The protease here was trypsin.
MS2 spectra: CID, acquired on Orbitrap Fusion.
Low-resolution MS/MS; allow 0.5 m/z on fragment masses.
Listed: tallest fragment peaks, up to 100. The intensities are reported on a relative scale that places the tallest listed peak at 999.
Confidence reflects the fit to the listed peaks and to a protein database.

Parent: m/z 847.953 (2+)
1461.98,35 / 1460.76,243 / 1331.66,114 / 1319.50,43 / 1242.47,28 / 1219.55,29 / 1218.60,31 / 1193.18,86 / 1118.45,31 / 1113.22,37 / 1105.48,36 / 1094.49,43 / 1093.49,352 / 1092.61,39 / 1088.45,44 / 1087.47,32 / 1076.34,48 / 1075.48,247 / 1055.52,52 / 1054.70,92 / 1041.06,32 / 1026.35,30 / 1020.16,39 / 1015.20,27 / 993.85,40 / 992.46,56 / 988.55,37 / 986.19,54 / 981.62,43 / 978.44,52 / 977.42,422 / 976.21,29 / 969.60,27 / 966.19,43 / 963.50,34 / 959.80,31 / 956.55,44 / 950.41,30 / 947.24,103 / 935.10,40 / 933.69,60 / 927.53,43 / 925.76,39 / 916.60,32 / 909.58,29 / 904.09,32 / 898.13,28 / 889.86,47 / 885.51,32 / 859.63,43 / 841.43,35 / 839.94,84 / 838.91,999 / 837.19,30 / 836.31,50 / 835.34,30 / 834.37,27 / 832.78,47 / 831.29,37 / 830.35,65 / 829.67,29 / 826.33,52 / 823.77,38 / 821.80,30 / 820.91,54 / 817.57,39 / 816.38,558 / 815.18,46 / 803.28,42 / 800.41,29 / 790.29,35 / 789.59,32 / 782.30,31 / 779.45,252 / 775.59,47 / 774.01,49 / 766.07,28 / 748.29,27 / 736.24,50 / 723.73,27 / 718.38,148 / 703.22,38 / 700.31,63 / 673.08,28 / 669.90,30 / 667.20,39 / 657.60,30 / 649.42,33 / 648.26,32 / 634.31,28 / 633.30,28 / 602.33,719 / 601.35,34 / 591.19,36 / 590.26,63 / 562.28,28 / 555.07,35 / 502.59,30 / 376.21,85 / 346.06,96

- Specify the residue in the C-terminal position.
  Lysine (K).

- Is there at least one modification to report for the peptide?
  Yes, the peptide bears a TMT 6/10/11-plex tag on K12.

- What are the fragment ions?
  346.06 (b3-H2O), 376.21 (y1), 562.28 (a5), 590.26 (b5), 602.33 (y3), 718.38 (b6), 779.45 (y11^2), 838.91 (p-H2O^2), 977.42 (y6), 1075.48 (b9-H2O), 1076.34 (b9-H2O+i), 1087.47 (y7-H2O), 1088.45 (y7-NH3), 1093.49 (b9), 1094.49 (b9+i), 1105.48 (y7), 1218.60 (y8), 1219.55 (y8+i), 1319.50 (b11), 1331.66 (y9), 1460.76 (y10)

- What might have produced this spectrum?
  HPELLQPYDPEK[TMT6plex] - 0.99

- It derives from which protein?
  Cingulin-like protein 1 (CGNL1, Q0VF96), residues 148 to 159.